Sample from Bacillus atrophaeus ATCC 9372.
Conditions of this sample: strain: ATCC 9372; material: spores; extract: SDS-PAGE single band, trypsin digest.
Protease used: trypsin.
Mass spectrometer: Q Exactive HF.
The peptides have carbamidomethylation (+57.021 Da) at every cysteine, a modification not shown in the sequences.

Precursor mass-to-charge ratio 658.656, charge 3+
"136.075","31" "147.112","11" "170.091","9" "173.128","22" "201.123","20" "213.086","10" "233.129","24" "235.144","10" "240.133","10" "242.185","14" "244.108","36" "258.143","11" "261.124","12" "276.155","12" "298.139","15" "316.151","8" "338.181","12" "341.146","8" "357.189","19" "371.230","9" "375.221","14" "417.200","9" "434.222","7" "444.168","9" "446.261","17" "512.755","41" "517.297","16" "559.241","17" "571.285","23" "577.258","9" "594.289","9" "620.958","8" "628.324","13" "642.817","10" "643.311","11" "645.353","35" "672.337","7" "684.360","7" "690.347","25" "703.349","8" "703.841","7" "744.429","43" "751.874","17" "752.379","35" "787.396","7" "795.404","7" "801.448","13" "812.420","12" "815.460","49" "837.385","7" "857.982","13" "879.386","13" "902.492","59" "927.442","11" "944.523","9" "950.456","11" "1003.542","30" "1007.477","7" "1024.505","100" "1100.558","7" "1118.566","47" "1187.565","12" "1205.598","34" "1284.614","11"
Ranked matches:
1. IKEFGDPYPDQLHESAK - very high, 99%
Explained intensity: 36%; Protein match: Coproporphyrin III ferrochelatase (cpfC, A0ABN3Z7V1); Location: 189-205; Protein's organism: Bacillus atrophaeus; Residues whose order the peaks leave open: F4-D6, E14-A16
What each peak is: [(147.112, "y1"), (434.222, "y4"), (571.285, "y5"), (684.360, "y6"), (812.420, "y7"), (927.442, "y8"), (1024.505, "y9"), (512.755, "y9^2"), (1187.565, "y10"), (594.289, "y10^2"), (1284.614, "y11"), (642.817, "y11^2"), (620.958, "y16^3"), (242.185, "b2"), (371.230, "b3"), (690.347, "b6"), (787.396, "b7"), (950.456, "b8"), (201.123, "y2-17"), (417.200, "y4-17"), (795.404, "y7-17"), (1007.477, "y9-17"), (672.337, "b6-18"), (341.146, "PDQ internal"), (136.075, "Imm-Y")]